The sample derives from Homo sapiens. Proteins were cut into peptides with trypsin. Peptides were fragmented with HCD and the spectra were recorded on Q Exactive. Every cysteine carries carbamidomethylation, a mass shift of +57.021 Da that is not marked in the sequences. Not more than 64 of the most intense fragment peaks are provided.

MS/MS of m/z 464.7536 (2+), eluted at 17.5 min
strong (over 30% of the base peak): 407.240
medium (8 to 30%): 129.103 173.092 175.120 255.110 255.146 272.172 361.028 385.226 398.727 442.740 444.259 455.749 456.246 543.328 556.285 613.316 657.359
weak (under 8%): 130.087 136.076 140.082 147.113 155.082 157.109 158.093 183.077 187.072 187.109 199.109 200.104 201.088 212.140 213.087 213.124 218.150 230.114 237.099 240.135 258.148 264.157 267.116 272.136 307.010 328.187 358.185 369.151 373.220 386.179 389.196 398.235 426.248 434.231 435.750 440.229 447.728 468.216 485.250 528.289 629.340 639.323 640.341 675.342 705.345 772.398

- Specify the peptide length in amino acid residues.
  The peptide is 8 residues long.

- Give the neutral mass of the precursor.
  The value is 927.493 Da, the product of (m/z − 1.00728) and 2.

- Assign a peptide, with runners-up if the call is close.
  1. DRNVATPR, high

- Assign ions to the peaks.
  - internal AT-H2O, 155.082
- y_1-H2O+, 157.109
- y_1-NH3+, 158.093
- internal AT, 173.092
- y_1+, 175.120
- internal TP, 199.109
- b_2-NH3+, 255.110
- y_2-NH3+, 255.146
- b_2+, 272.136
- y_2+, 272.172
- a_3+, 358.185
- b_3-NH3+, 369.151
- y_3+, 373.220
- b_3+, 386.179
- y_7-H2O++, 398.235
- y_7-NH3++, 398.727
- y_7++, 407.240
- y_4-H2O+, 426.248
- y_4+, 444.259
- precursor-H2O++, 455.749
- b_4+, 485.250
- a_5+, 528.289
- y_5+, 543.328
- b_5+, 556.285
- b_6-H2O+, 639.323
- y_6-NH3+, 640.341

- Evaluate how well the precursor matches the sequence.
  Theoretical m/z = 464.7516, thus error = +4.3 ppm.

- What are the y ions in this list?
  y1, y2, y3, y4, y5 and y7.